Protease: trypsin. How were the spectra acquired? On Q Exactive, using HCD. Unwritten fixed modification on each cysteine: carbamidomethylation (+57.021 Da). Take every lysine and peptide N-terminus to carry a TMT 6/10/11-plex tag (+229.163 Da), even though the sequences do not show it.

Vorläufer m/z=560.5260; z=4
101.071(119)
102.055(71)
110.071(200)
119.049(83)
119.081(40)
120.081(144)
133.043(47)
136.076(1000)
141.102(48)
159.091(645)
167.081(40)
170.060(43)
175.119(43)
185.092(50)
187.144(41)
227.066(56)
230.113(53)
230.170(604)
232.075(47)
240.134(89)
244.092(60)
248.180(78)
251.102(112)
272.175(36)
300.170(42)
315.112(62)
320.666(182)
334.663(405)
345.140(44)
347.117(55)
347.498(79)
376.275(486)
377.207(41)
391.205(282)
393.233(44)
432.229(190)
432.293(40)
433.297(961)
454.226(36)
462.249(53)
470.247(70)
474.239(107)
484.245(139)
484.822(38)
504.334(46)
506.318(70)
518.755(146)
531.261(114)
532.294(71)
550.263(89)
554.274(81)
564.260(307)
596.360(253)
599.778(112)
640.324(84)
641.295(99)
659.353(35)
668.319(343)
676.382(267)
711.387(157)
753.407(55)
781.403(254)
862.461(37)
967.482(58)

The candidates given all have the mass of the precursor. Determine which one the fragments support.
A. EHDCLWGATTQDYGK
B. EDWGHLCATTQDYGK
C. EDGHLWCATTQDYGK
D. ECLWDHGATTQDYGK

C, EDGHLWCATTQDYGK. Number of matched b and y ions: 6 for A, 9 for B, 14 for C and 6 for D.

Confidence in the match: 0.99
Ions assigned: 101.071 = imm(Q) | 102.055 = imm(E) | 110.071 = imm(H) | 133.043 = imm(C(cam)) | 136.076 = imm(Y) | 159.091 = imm(W) | 230.113 = int(TQ) | 230.170 = intact tag | 232.075 = int(CA) | 244.092 = int(QD) | 272.175 = int(LW-CO) | 300.170 = int(LW) | 334.663 = b4^2+ | 345.140 = int(TQD) | 347.117 = int(WC) | 376.275 = y1 | 391.205 = b5^2+ | 433.297 = y2 | 474.239 = b2 | 484.245 = b6^2+ | 531.261 = b3 | 564.260 = b7^2+ | 596.360 = y3 | 599.778 = b8^2+ | 640.324 = a4 | 641.295 = b9-H2O^2+ | 668.319 = b4 | 711.387 = y4 | 753.407 = a5 | 781.403 = b5 | 967.482 = b6